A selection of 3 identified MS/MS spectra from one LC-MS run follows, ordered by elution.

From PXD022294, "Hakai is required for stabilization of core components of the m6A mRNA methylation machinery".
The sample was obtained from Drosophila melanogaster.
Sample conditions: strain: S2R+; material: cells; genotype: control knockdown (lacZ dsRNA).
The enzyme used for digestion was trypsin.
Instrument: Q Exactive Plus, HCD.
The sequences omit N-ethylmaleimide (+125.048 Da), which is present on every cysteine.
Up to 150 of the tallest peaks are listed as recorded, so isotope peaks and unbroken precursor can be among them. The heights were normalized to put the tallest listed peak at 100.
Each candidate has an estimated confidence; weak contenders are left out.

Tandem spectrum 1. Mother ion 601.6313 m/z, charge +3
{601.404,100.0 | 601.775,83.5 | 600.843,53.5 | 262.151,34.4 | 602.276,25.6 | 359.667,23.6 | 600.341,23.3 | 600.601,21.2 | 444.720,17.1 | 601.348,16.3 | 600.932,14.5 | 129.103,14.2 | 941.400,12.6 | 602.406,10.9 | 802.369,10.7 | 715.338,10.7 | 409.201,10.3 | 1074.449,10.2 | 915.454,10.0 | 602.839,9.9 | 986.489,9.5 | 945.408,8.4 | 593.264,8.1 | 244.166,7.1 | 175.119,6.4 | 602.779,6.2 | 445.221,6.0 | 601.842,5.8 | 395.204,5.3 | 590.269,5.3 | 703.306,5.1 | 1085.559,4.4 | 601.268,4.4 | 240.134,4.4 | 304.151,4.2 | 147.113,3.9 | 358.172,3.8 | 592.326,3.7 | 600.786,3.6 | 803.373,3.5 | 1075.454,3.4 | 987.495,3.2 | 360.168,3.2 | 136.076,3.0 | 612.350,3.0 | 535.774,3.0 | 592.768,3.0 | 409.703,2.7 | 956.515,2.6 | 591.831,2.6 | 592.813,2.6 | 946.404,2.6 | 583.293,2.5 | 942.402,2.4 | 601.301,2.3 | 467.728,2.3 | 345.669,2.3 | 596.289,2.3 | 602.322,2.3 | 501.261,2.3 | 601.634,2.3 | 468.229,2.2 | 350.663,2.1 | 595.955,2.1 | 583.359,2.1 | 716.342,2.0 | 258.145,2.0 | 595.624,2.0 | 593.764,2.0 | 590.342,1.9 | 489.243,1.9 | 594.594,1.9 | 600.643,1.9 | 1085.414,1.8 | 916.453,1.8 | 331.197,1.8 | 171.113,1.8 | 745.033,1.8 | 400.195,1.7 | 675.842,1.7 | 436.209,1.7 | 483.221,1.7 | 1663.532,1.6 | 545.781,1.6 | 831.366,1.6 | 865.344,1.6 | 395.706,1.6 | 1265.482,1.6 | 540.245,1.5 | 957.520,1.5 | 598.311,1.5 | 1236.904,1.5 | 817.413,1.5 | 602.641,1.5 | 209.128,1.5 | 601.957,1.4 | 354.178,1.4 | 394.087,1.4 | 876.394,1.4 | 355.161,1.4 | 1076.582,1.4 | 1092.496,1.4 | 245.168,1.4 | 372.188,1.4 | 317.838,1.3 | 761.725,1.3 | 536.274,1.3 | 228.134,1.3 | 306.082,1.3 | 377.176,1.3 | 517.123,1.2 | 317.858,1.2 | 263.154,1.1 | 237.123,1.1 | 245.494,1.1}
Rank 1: HSEVHQVAISPENAER - confident, 99%
Molecular formula: C75H119N25O27
Theoretical neutral mass: 1801.8707 Da
Precursor mass error: +0.7 ppm
Species: Drosophila melanogaster
Assignments: 359.667 -> b6++ | 444.720 -> b8++ | 802.369 -> y7+ | 715.338 -> y6+ | 409.201 -> b7++ | 915.454 -> y8+ | 986.489 -> y9+ | 175.119 -> y1+ | 445.221 -> b8++ M+1 | 590.269 -> b5+ | 1085.559 -> y10+ | 358.172 -> y6++ | 803.373 -> y7+ M+1 | 987.495 -> y9+ M+1 | 360.168 -> b6++ M+1 | 535.774 -> b10-H2O++ | 409.703 -> b7++ M+1 | 596.289 -> parent-H2O+++ M+2 | 501.261 -> b9++ | 601.634 -> parent+++ | 350.663 -> b6-H2O++ | 595.955 -> parent-H2O+++ M+1 | 716.342 -> y6+ M+1 | 595.624 -> parent-H2O+++ | 489.243 -> y4+ | 916.453 -> y8+ M+1 | 400.195 -> b7-H2O++ | 675.842 -> y12++ | 436.209 -> b8-NH3++ | 598.311 -> y11-H2O++ | 536.274 -> b10-H2O++ M+1

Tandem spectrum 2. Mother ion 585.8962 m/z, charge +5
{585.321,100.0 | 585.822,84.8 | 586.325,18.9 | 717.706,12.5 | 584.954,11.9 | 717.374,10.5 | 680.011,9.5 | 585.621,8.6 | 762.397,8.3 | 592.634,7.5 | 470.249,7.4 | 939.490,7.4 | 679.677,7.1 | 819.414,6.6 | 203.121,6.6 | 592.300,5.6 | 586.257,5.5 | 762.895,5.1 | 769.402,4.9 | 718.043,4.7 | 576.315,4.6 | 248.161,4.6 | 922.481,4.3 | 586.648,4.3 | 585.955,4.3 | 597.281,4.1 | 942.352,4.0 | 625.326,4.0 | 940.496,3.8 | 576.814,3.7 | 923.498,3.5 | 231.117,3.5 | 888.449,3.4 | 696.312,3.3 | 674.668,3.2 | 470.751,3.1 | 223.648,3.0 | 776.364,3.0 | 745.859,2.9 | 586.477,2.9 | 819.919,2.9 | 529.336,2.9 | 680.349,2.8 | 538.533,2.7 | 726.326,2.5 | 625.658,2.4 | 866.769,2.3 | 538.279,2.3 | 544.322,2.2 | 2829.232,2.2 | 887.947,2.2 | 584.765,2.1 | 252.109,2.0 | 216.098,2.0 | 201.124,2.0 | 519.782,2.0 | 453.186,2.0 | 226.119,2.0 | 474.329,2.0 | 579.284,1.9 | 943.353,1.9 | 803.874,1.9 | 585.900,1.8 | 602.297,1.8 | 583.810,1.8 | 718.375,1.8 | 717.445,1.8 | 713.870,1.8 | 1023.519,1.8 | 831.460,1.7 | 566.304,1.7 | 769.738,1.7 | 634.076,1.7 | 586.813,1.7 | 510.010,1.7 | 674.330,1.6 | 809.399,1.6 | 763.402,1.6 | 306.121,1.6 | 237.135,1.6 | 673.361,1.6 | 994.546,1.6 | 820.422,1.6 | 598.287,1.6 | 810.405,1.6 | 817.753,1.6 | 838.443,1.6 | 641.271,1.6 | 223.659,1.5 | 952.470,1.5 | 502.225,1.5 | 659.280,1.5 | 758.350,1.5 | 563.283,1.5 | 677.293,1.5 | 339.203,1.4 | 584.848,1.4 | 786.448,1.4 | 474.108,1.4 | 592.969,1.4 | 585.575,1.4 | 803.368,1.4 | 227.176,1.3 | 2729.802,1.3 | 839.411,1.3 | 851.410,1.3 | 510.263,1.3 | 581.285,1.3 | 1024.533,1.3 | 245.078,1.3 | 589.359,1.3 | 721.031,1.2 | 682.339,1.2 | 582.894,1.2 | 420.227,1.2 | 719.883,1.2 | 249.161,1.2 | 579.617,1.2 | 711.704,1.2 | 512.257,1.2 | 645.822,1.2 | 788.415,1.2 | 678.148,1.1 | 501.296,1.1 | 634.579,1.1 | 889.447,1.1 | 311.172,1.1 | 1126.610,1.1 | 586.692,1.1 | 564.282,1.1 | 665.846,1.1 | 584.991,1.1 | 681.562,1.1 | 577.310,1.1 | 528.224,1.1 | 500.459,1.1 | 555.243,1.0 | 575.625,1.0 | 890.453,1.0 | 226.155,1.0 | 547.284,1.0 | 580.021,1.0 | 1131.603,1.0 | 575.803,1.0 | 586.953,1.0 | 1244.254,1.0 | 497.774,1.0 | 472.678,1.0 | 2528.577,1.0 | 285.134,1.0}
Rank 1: LSQM[Oxidation]GSGVIYVHNPTGHHAHLEQQLR - confident, 99%
Molecular formula: C126H197N41O38S
Theoretical neutral mass: 2924.4464 Da
Precursor mass error: -0.6 ppm
Species: Drosophila melanogaster
Assignments: 717.706 -> y18+++ M+1 | 717.374 -> y18+++ | 680.011 -> y17+++ M+1 | 762.397 -> y13++ | 592.634 -> y15+++ M+1 | 679.677 -> y17+++ | 819.414 -> y14++ | 592.300 -> y15+++ | 762.895 -> y13++ M+1 | 769.402 -> y20+++ | 718.043 -> y18+++ M+2 | 625.326 -> y16+++ | 923.498 -> y7+ | 888.449 -> y15++ M+1 | 776.364 -> b8+ | 819.919 -> y14++ M+1 | 680.349 -> y17+++ M+2 | 625.658 -> y16+++ M+1 | 544.322 -> y4+ | 887.947 -> y15++ | 201.124 -> b2+ | 585.900 -> parent^5 | 718.375 -> y18+++ M+3 | 713.870 -> y12++ | 566.304 -> y9++ | 769.738 -> y20+++ M+1 | 763.402 -> y13++ M+2 | 673.361 -> y5+ | 994.546 -> y8+ | 820.422 -> y14++ M+2 | 659.280 -> b7-H2O+ | 758.350 -> b8-H2O+ | 563.283 -> y25^5 | 677.293 -> b7+ | 786.448 -> y6+ | 592.969 -> y15+++ M+2 | 311.172 -> b3-H2O+ | 1131.603 -> y9+ | 497.774 -> y8++

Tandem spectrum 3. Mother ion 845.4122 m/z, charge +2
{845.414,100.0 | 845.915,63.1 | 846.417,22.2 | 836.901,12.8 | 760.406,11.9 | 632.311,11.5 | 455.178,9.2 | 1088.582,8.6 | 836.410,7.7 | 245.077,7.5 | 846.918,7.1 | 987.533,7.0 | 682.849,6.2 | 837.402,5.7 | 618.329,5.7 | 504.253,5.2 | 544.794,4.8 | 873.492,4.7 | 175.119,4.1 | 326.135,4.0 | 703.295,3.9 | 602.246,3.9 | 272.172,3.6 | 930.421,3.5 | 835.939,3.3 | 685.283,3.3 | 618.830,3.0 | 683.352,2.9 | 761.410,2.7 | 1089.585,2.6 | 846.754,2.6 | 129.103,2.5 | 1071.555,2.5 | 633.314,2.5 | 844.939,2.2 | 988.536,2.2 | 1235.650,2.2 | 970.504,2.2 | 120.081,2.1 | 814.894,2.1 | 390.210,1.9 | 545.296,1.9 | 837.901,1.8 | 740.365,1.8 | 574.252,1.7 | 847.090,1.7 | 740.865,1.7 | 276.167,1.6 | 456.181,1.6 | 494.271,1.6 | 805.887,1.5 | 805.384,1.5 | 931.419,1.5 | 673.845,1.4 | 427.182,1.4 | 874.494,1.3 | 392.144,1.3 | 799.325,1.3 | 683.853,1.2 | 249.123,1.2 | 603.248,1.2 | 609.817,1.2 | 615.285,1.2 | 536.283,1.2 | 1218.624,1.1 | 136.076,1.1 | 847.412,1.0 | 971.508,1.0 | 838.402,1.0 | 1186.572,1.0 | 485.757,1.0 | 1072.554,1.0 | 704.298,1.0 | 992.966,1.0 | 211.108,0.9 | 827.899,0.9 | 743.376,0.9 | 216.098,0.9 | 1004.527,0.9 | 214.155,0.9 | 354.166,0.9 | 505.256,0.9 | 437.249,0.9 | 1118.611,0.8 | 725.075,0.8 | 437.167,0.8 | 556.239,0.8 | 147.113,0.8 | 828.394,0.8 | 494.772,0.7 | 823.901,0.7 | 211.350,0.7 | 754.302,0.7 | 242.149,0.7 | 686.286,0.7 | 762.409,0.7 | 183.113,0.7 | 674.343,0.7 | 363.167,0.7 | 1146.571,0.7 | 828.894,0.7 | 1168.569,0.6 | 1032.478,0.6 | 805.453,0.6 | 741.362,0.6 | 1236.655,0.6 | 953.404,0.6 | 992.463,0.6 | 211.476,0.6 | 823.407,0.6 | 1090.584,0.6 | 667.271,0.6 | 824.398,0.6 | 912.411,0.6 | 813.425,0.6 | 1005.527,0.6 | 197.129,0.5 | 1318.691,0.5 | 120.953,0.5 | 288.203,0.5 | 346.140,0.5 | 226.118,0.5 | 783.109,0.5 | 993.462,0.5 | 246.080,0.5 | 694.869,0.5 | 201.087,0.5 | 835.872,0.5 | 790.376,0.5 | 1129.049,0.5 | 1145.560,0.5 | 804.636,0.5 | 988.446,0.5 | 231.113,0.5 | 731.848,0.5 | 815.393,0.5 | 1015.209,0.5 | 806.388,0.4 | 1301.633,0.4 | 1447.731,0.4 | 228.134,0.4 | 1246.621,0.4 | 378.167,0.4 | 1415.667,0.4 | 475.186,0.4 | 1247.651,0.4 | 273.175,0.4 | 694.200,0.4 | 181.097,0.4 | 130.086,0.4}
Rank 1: [Gln->pyro-Glu]-QVDEFTNLKQNNTR - confident, 99%
Molecular formula: C71H112N22O26
Theoretical neutral mass: 1688.8118 Da
Precursor mass error: -1.2 ppm
Species: Drosophila melanogaster
Assignments: 845.414 -> parent++ | 845.915 -> parent++ M+1 | 846.417 -> parent++ M+2 | 836.901 -> parent-NH3++ | 760.406 -> y6+ | 632.311 -> y5+ | 455.178 -> b4+ | 1088.582 -> y9+ | 836.410 -> parent-H2O++ | 245.077 -> int. DE | 846.918 -> parent++ M+3 | 987.533 -> y8+ | 682.849 -> y11++ | 837.402 -> parent-NH3++ M+1 | 618.329 -> y10++ | 504.253 -> y4+ | 544.794 -> y9++ | 873.492 -> y7+ | 175.119 -> y1+ | 326.135 -> b3+ | 703.295 -> b6+ | 602.246 -> b5+ | 930.421 -> b8+ | 685.283 -> b6-H2O+ | 618.830 -> y10++ M+1 | 683.352 -> y11++ M+1 | 761.410 -> y6+ M+1 | 1089.585 -> y9+ M+1 | 1071.555 -> y9-NH3+ | 633.314 -> y5+ M+1 | 988.536 -> y8+ M+1 | 1235.650 -> y10+ | 970.504 -> y8-NH3+ | 120.081 -> immonium F | 390.210 -> y3+ | 545.296 -> y9++ M+1 | 837.901 -> parent-NH3++ M+2 | 740.365 -> y12++ | 574.252 -> a5+ | 740.865 -> y12++ M+1 | 276.167 -> y2+ | 456.181 -> b4+ M+1 | 494.271 -> y8++ | 931.419 -> b8+ M+1 | 673.845 -> y11-H2O++ | 427.182 -> a4+ | 874.494 -> y7+ M+1 | 392.144 -> int. DEF | 799.325 -> b7-H2O+ | 683.853 -> y11++ M+2 | 249.123 -> int. FT | 603.248 -> b5+ M+1 | 609.817 -> y10-NH3++ | 615.285 -> y5-NH3+ | 536.283 -> y9-NH3++ | 1218.624 -> y10-NH3+ | 971.508 -> y8-NH3+ M+1 | 838.402 -> parent-NH3++ M+3 | 1186.572 -> b10+ | 485.757 -> y8-NH3++ | 1072.554 -> y9-NH3+ M+1 | 704.298 -> b6+ M+1 | 211.108 -> b2+ | 743.376 -> y6-NH3+ | 216.098 -> int. TN | 505.256 -> y4+ M+1 | 437.249 -> y7++ | 437.167 -> b4-H2O+ | 494.772 -> y8++ M+1 | 686.286 -> b6-H2O+ M+1 | 762.409 -> y6+ M+2 | 183.113 -> a2+ | 674.343 -> y11-H2O++ M+1 | 363.167 -> int. FTN | 1168.569 -> b10-H2O+ | 741.362 -> y12++ M+2 | 1236.655 -> y10+ M+1 | 1090.584 -> y9+ M+2 | 912.411 -> b8-H2O+ | 246.080 -> int. DE M+1 | 231.113 -> int. FT-H2O | 731.848 -> y12-NH3++ | 228.134 -> int. NL | 378.167 -> int. EFT